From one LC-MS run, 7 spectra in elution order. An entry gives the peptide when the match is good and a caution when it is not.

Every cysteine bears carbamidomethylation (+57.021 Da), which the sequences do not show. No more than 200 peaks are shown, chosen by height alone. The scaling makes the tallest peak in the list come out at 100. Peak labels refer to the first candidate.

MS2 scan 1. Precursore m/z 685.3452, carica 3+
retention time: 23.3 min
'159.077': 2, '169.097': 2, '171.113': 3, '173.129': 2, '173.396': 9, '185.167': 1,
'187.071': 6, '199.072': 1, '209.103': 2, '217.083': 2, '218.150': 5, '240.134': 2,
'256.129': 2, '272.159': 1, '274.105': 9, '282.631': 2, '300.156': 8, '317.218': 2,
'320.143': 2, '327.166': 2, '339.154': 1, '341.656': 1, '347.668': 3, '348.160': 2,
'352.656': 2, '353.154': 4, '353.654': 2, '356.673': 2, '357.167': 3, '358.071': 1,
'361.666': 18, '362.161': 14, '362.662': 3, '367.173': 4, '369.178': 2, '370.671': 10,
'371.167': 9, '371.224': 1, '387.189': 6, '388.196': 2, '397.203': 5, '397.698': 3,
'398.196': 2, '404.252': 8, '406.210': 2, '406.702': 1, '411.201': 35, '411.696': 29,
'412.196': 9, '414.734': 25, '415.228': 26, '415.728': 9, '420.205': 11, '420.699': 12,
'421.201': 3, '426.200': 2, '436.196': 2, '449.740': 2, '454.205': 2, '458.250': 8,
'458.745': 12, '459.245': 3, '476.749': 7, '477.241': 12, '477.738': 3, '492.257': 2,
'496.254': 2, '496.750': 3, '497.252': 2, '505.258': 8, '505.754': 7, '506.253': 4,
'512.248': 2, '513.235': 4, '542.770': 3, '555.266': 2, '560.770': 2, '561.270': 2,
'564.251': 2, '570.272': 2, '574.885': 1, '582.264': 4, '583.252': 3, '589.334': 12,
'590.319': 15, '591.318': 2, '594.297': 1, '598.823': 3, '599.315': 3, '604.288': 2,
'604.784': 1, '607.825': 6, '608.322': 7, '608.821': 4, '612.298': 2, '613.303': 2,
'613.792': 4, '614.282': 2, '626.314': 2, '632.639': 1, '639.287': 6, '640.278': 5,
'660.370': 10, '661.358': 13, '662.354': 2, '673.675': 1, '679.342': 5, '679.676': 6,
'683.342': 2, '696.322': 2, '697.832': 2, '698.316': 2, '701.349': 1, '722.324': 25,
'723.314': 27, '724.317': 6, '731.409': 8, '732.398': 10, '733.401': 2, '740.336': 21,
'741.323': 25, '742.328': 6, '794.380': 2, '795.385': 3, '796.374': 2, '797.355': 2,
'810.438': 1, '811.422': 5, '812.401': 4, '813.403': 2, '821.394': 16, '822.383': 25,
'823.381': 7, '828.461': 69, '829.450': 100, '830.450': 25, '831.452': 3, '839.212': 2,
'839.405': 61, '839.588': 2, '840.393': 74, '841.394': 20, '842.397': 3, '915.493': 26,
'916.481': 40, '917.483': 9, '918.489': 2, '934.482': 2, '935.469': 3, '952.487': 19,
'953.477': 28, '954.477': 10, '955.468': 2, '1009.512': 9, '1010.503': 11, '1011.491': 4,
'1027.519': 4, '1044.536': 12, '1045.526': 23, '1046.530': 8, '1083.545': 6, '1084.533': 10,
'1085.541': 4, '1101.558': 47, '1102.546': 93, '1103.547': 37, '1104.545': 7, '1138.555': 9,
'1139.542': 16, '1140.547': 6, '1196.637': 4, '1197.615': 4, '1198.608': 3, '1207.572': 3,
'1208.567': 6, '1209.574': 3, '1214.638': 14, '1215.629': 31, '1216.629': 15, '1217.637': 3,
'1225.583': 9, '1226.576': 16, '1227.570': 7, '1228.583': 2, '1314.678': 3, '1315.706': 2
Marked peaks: 159.077 -> int(AS) | 169.097 -> int(PA) | 171.113 -> int(IG) | 187.071 -> int(GE) | 199.072 -> int(ES-H2O) | 209.103 -> b2 | 217.083 -> int(ES) | 218.150 -> y2 | 240.134 -> int(PAA) | 256.129 -> int(SPA) | 274.105 -> int(GES) | 282.631 -> b6-H2O^2 | 300.156 -> int(IGE) | 317.218 -> y3 | 320.143 -> b7^2 | 327.166 -> int(SPAA) | 361.666 -> b8-H2O^2 | 362.161 -> b8-NH3^2 | 362.662 -> b8-NH3^2 iso1 | 367.173 -> b4 | 370.671 -> b8^2 | 387.189 -> int(IGES) | 388.196 -> int(IGES) iso1 | 404.252 -> y4 | 411.201 -> b9-H2O^2 | 411.696 -> b9-NH3^2 | 412.196 -> b9-NH3^2 iso1 | 414.734 -> y9^2 | 420.205 -> b9^2 | 436.196 -> b5-H2O | 449.740 -> y10-NH3^2 | 454.205 -> b5 | 458.250 -> y10^2 | 476.749 -> b10^2 | 496.254 -> b11-H2O^2 | 496.750 -> b11-NH3^2 | 497.252 -> b11-NH3^2 iso1 | 505.258 -> b11^2 | 505.754 -> b11^2 iso1 | 506.253 -> b11^2 iso2 | 512.248 -> int(PAAGQS) | 542.770 -> y12-NH3^2 | 560.770 -> b12-H2O^2 | 561.270 -> b12-NH3^2 | 564.251 -> b6-H2O | 582.264 -> b6 | 589.334 -> y6 | 598.823 -> y13-H2O^2 | 599.315 -> y13-NH3^2 | 604.288 -> b13-H2O^2 | 607.825 -> y13^2 | 608.322 -> y13^2 iso1 | 608.821 -> y13^2 iso2 | 613.303 -> b13^2 | 639.287 -> b7 | 660.370 -> y7 | 679.342 -> prec-NH3^3 | 679.676 -> prec-NH3^3 iso1 | 722.324 -> b8-H2O | 723.314 -> b8-NH3 | 724.317 -> b8-NH3 iso1 | 731.409 -> y8 | 740.336 -> b8 | 821.394 -> b9-H2O | 822.383 -> b9-NH3 | 823.381 -> b9-NH3 iso1 | 828.461 -> y9 | 839.405 -> b9 | 915.493 -> y10 | 934.482 -> b10-H2O | 935.469 -> b10-NH3 | 952.487 -> b10 | 1009.512 -> b11 | 1027.519 -> y11-NH3 | 1044.536 -> y11 | 1083.545 -> y12-H2O | 1084.533 -> y12-NH3 | 1085.541 -> y12-NH3 iso1 | 1101.558 -> y12 | 1138.555 -> b12 | 1196.637 -> y13-H2O | 1197.615 -> y13-NH3 | 1207.572 -> b13-H2O | 1208.567 -> b13-NH3 | 1209.574 -> b13-NH3 iso1 | 1214.638 -> y13 | 1225.583 -> b13 | 1226.576 -> b13 iso1 | 1227.570 -> b13 iso2 | 1228.583 -> b13 iso3
Sequences that fit:
* HASASQGTVIGESPAAGQSVAK selected as M+1 [likely, 75%]
* HASASQGTVIGESPAAGQ[Deamidated]SVAK [long shot, 10%]
Observed mass: 2053.014 Da (M+1 peak)

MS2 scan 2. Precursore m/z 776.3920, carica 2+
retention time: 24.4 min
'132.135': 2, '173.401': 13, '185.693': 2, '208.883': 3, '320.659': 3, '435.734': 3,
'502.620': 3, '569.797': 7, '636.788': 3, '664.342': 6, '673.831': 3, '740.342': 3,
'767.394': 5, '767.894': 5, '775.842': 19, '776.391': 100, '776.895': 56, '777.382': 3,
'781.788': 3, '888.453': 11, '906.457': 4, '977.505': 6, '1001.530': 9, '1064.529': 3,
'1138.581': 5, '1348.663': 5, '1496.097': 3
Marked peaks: 569.797 -> y11^2 | 664.342 -> b6 | 767.394 -> prec-H2O^2 | 767.894 -> prec-H2O^2 iso1 | 776.391 -> prec^2 | 776.895 -> prec^2 iso1 | 888.453 -> y9 | 906.457 -> b8 | 977.505 -> b9 | 1001.530 -> y10 | 1138.581 -> y11 | 1348.663 -> b13
Sequences that fit:
* GQ[Deamidated]VQHIELAANADGK [likely, 70%]
* GQVQ[Deamidated]HIELAANADGK [long shot, 15%]
Observed mass: 1550.769 Da

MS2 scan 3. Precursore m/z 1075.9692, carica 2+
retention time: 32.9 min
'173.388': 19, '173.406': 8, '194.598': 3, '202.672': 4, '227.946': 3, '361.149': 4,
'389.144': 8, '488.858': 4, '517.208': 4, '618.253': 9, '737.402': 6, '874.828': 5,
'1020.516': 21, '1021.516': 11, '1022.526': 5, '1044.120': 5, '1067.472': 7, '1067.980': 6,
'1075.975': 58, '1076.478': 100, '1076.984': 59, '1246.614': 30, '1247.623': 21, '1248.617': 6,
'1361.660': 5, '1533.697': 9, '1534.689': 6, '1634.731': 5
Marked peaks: 361.149 -> a4 | 389.144 -> b4 | 517.208 -> b5 | 618.253 -> b6 | 737.402 -> y5 | 1020.516 -> y8 | 1021.516 -> y8 iso1 | 1022.526 -> y8 iso2 | 1067.472 -> prec-NH3^2 | 1067.980 -> prec-NH3^2 iso1 | 1075.975 -> prec^2 | 1076.478 -> prec^2 iso1 | 1076.984 -> prec^2 iso2 | 1246.614 -> y10 | 1247.623 -> y10 iso1 | 1248.617 -> y10 iso2 | 1361.660 -> y11 | 1533.697 -> y13 | 1534.689 -> y13 iso1 | 1634.731 -> y14
Sequences that fit:
* AN[Ammonia-loss]GYQTGDDPEPGEWKEFK [long shot, 35%]
Observed mass: 2149.924 Da

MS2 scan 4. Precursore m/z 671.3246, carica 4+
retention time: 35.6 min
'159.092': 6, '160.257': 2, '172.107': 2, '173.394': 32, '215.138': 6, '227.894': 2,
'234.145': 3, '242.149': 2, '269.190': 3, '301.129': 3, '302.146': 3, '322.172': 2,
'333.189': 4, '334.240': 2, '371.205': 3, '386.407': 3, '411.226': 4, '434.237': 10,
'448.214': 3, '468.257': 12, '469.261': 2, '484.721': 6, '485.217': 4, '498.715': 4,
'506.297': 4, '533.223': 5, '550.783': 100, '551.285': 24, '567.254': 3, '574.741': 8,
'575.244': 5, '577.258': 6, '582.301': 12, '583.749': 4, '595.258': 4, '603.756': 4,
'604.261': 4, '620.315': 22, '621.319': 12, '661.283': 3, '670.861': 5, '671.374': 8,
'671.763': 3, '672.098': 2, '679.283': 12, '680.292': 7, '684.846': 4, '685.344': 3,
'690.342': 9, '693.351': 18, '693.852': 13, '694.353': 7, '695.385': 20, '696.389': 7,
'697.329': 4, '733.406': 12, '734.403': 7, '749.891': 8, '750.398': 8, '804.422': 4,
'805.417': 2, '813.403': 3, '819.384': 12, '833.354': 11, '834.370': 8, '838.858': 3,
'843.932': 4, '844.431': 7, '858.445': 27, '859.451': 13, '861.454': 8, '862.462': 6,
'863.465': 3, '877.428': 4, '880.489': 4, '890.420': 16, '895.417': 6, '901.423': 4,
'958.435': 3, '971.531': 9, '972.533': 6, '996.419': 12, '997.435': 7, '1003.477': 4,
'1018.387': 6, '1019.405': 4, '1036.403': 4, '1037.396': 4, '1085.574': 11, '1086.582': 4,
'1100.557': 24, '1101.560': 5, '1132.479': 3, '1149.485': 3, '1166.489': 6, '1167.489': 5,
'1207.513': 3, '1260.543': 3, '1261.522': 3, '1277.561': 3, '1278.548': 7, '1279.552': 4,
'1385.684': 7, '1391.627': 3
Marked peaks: 159.092 -> imm. W | 234.145 -> y2 | 301.129 -> int(GGW) | 371.205 -> y3 | 468.257 -> y4 | 469.261 -> y4 iso1 | 485.217 -> int(HSYP) | 498.715 -> b9^2 | 533.223 -> b10-H2O^2 | 582.301 -> y5 | 583.749 -> b11-H2O^2 | 679.283 -> b6 | 680.292 -> b6 iso1 | 693.351 -> y12^2 | 693.852 -> y12^2 iso1 | 694.353 -> y12^2 iso2 | 695.385 -> y6 | 696.389 -> y6 iso1 | 749.891 -> y13^2 | 750.398 -> y13^2 iso1 | 833.354 -> b8 | 843.932 -> y15^2 | 844.431 -> y15^2 iso1 | 858.445 -> y7 | 859.451 -> y7 iso1 | 971.531 -> y8 | 972.533 -> y8 iso1 | 996.419 -> b9 | 1085.574 -> y9 | 1086.582 -> y9 iso1 | 1166.489 -> b11-H2O | 1167.489 -> b11-H2O iso1 | 1385.684 -> y12
Sequences that fit:
* FSGHSYPGYSTIGGWNLYINPHSK [near certain, 99%]
Precursor mass error: +1.1 ppm
Cleavages seen: 13 of 23
Observed mass: 2681.269 Da
Stretches of unproven order: F1-Y6, P7-G8, S10-T11, G13-W15, S23-K24

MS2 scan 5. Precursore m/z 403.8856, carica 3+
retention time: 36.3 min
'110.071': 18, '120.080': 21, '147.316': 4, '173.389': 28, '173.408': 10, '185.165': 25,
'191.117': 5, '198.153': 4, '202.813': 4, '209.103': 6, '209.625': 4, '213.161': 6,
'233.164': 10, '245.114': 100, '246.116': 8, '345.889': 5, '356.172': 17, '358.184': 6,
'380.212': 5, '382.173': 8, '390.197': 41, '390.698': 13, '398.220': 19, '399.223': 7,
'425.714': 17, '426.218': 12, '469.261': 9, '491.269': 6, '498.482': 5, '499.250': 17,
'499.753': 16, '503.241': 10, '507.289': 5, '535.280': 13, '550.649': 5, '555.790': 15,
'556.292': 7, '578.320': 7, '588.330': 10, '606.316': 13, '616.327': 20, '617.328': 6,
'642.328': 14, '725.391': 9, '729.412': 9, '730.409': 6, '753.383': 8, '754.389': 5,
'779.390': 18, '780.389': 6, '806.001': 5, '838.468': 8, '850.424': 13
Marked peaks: 110.071 -> imm. H | 120.080 -> imm. F | 185.165 -> a2 | 209.103 -> int(AH) | 213.161 -> b2 | 245.114 -> y2 | 246.116 -> y2 iso1 | 356.172 -> int(FAH) | 382.173 -> y3 | 390.197 -> y6^2 | 390.698 -> y6^2 iso1 | 398.220 -> int(HFL) | 399.223 -> int(HFL) iso1 | 425.714 -> y7^2 | 426.218 -> y7^2 iso1 | 469.261 -> int(LFAH) | 499.250 -> y8^2 | 499.753 -> y8^2 iso1 | 503.241 -> int(FAHF) | 535.280 -> int(HFLH) | 555.790 -> y9^2 | 556.292 -> y9^2 iso1 | 642.328 -> y5 | 779.390 -> y6 | 780.389 -> y6 iso1 | 850.424 -> y7
Sequences that fit:
* VLFAHFLHPE [near certain, 99%]
Precursor mass error: +0.6 ppm
Cleavages seen: 7 of 9
Observed mass: 1208.635 Da
Stretches of unproven order: F6-L7, P9-E10

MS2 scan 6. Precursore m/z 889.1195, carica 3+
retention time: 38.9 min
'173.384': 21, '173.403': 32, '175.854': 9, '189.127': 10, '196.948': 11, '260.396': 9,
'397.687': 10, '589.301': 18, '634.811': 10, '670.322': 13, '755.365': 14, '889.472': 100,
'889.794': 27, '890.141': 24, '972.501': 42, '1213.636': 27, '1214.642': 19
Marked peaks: 972.501 -> y10 | 1213.636 -> y13 | 1214.642 -> y13 iso1
Sequences that fit:
* PPTVPTSATQAGCALGALGATMSGHLAK [toss-up, 60%]
Observed mass: 2664.337 Da

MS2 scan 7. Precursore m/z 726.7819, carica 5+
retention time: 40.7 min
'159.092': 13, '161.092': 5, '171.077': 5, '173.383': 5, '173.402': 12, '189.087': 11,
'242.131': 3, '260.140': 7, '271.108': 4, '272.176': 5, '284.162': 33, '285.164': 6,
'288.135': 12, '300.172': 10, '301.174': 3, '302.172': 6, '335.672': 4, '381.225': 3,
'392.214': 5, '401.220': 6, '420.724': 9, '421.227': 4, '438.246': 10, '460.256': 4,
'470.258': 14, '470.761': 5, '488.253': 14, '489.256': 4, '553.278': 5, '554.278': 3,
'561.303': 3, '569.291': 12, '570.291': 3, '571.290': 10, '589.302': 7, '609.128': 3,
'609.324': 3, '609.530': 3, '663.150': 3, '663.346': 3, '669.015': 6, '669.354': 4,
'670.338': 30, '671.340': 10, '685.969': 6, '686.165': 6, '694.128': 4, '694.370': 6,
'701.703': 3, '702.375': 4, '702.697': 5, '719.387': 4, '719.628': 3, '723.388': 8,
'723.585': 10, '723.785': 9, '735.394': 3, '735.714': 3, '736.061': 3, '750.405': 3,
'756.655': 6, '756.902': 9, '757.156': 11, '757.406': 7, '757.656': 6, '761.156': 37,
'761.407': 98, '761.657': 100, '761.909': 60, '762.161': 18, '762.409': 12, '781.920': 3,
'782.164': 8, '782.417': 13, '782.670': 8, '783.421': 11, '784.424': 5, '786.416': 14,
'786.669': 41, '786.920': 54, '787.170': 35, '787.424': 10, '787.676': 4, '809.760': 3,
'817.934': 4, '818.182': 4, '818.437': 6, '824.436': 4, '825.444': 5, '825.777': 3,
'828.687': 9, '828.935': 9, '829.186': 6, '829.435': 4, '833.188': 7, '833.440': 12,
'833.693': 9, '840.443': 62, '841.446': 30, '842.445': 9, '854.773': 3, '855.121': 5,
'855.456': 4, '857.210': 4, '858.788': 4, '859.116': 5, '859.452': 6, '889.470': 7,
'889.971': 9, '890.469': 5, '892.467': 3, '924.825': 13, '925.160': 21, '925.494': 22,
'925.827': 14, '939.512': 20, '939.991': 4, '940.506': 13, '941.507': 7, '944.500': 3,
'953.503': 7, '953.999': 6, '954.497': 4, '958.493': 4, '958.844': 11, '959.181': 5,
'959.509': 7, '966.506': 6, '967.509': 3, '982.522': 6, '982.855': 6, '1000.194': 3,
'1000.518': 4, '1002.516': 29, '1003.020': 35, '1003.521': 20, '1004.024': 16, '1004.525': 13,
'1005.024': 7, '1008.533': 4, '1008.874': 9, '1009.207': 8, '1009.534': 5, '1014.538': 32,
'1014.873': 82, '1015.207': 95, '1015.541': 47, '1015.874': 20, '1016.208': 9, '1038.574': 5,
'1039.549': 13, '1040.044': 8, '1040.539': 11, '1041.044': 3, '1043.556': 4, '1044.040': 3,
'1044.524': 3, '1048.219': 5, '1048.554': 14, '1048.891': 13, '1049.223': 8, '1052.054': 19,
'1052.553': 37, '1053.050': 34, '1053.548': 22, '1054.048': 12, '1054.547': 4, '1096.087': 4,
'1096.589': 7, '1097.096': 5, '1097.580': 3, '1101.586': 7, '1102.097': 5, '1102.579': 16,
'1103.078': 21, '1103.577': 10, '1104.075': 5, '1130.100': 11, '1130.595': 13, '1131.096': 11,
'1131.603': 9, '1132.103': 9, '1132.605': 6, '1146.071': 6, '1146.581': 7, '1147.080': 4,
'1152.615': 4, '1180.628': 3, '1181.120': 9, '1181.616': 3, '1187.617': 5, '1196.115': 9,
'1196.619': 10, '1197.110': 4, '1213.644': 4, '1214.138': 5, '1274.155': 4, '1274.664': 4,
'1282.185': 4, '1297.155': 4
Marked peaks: 159.092 -> imm. W | 161.092 -> a2 | 171.077 -> b2-H2O | 189.087 -> b2 | 284.162 -> b3-H2O | 285.164 -> b3-H2O iso1 | 302.172 -> b3 | 335.672 -> y6^2 | 381.225 -> y3 | 392.214 -> y7^2 | 401.220 -> int(TIW) | 420.724 -> y8^2 | 421.227 -> y8^2 iso1 | 438.246 -> y4 | 460.256 -> a4 | 470.258 -> y9^2 | 470.761 -> y9^2 iso1 | 488.253 -> b4 | 489.256 -> b4 iso1 | 561.303 -> a5 | 569.291 -> y5 | 570.291 -> y5 iso1 | 571.290 -> b5-H2O | 589.302 -> b5 | 670.338 -> y6 | 671.340 -> y6 iso1 | 723.388 -> prec-NH3^5 | 723.585 -> prec-NH3^5 iso1 | 723.785 -> prec-NH3^5 iso2 | 840.443 -> y8 | 841.446 -> y8 iso1 | 842.445 -> y8 iso2 | 854.773 -> y24^3 | 892.467 -> y25^3 | 924.825 -> y26^3 | 925.160 -> y26^3 iso1 | 925.494 -> y26^3 iso2 | 925.827 -> y26^3 iso3 | 939.512 -> y9 | 944.500 -> y18-H2O^2 | 953.503 -> y18^2 | 953.999 -> y18^2 iso1 | 954.497 -> y18^2 iso2 | 1014.538 -> y29^3 | 1014.873 -> y29^3 iso1 | 1015.207 -> y29^3 iso2 | 1015.541 -> y29^3 iso3 | 1038.574 -> y10 | 1039.549 -> y20^2 | 1040.044 -> y20^2 iso1 | 1040.539 -> y20^2 iso2 | 1041.044 -> y20^2 iso3 | 1048.219 -> y30^3 | 1048.554 -> y30^3 iso1 | 1048.891 -> y30^3 iso2 | 1049.223 -> y30^3 iso3 | 1096.087 -> y21^2 | 1096.589 -> y21^2 iso1 | 1097.096 -> y21^2 iso2 | 1187.617 -> b11-H2O
Sequences that fit:
* STIWTPATPLHYALATGGLREQ[Deamidated]PEVVGITMGPHK [very likely, 90%]
Precursor mass error: +0.5 ppm
Cleavages seen: 18 of 33
Observed mass: 3628.873 Da
Stretches of unproven order: S1-T2, P6-T8, H11-A13, A15-T16, G17-E24, P32-K34

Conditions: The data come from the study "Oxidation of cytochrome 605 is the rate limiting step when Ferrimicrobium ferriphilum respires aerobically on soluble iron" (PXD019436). Organism(s): Ferrimicrobium acidiphilum DSM 19497. Conditions of this sample: run type: fraction series; strain: DSM 19497; material: cells; fraction: basic reverse phase fraction 04. The digestion used trypsin. Run on Orbitrap Fusion, fragmented with HCD.